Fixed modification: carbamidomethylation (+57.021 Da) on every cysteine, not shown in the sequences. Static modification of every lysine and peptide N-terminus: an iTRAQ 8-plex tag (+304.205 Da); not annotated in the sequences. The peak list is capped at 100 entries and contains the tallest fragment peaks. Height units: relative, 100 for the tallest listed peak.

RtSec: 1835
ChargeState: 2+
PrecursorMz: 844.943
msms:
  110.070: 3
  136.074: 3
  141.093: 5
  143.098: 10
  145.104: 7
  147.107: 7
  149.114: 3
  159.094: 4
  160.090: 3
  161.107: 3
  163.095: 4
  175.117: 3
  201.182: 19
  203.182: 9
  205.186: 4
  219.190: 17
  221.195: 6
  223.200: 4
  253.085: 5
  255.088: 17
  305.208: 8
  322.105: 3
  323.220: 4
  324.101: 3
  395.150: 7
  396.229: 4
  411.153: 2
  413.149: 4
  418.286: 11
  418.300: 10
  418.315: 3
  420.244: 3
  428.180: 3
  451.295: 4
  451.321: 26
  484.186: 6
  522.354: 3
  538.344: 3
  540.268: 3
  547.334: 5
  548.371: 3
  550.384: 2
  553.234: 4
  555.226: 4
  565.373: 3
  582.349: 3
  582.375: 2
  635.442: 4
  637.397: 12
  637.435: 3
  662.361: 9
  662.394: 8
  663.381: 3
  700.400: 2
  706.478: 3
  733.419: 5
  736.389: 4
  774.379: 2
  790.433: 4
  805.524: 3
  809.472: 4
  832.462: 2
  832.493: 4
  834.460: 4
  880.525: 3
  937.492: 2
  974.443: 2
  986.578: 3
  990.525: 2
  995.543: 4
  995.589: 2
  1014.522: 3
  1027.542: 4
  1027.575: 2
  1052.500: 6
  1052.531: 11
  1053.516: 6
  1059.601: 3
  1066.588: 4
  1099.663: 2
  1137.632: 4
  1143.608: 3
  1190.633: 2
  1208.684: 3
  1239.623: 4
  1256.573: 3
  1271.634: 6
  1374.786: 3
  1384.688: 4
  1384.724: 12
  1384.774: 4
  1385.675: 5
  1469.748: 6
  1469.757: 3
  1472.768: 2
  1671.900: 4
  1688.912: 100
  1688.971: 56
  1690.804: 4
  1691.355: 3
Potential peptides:
* LEDAGFDWK (0.90)
Mods: only the fixed ones; Monoisotopic mass: 1687.9031 Da; Intensity explained: 30%
Peak labels:
451.321,y1
637.397,y2
1027.542,y6
1271.634,y8
418.300,b1
547.334,b2
662.361,b3
790.433,b5
937.492,b6
1052.531,b7
1688.912,prec
159.094,imm(W)

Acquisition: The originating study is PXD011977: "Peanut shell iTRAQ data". The sample under study is from Arachis hypogaea. Recorded for this sample: run type: fraction series; material: shell; extract: high-pH reversed-phase peptide fraction; itraq channels: mixed treatment conditions. Digest: trypsin. Acquisition was done on TripleTOF 5600.